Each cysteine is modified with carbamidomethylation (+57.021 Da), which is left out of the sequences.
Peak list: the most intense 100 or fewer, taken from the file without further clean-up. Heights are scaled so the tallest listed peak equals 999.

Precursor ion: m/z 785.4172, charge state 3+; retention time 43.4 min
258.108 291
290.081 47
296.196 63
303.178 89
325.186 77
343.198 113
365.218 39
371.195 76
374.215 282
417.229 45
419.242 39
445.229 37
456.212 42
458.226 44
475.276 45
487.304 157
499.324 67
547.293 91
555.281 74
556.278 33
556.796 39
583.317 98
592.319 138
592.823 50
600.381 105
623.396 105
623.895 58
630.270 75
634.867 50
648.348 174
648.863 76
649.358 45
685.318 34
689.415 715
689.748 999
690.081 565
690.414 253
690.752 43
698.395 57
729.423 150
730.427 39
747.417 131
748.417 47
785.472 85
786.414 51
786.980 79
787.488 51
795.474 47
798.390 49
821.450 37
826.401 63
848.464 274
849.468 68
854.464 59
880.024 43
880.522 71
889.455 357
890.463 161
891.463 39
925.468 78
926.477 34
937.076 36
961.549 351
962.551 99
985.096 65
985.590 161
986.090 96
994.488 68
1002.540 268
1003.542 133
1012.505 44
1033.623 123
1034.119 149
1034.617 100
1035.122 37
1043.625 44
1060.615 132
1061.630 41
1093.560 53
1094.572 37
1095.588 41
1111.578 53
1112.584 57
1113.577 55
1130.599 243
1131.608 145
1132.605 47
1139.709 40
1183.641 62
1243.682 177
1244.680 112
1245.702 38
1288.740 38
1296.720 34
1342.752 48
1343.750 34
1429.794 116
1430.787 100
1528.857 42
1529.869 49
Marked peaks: 303.18: y2 +QR, 374.22: y3 +A, 487.30: y4 +L, 600.38: y5 +L, 729.42: y6 +E, 365.22: y6^2, 889.46: y7 +C, 445.23: y7^2, 1002.54: y8 +L, 1130.60: y9 +Q, 1243.68: y10 +I, 1342.75: y11 +V, 1429.79: y12 +S, 1528.86: y13 +V, 258.11: b3 +ADA, 371.20: b4 +I, 458.23: b5 +S, 630.27: b7 +GD, 826.40: b9 +PV, 925.47: b10 +V, 1012.51: b11 +S, 1111.58: b12 +V, 1112.58: y9-H2O, 556.80: y9-H2O^2, 854.46: y15-NH3^2, 994.49: b11-H2O, 1093.56: b12-H2O, 343.20: a4, 296.20: int PVV, 730.43: y6 iso1, 890.46: y7 iso1, 891.46: y7 iso2, 926.48: b10 iso1, 1003.54: y8 iso1, 1094.57: b12-H2O iso1, 1131.61: y9 iso1, 1132.61: y9 iso2, 1244.68: y10 iso1, 1343.75: y11 iso1, 1430.79: y12 iso1, 1529.87: y13 iso1
Sequence: ADAISGDPVVSVIQLCELLAQR
Chance of being right: 0.99
Mods: only the fixed ones
Calculated mass: 2353.2311 Da
Precursor error: -0.6 ppm
Share of listed intensity explained: 38%
From protein: 4-oxalocrotonate decarboxylase (MXAN_0925, Q1DDT7)
Position in protein: 198-219
Observed mass: 2353.230 Da
Looks chimeric with: LSGKLPAGATATDLVLTVTQMLR [z=3] - 419.24: y3, 499.32: b5, 648.35: y5, 747.42: y6, 795.47: b9, 848.46: y7, 961.55: y8, 1060.62: y9, 1183.64: b13, 1288.74: y11, 1296.72: b14

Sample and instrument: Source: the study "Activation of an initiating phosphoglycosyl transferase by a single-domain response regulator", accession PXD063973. The specimen is from Myxococcus xanthus DK 1622. Conditions of this sample: strain: DK1622 background; material: cells. Protease: trypsin. Spectra from Orbitrap Exploris 480, fragmentation method HCD.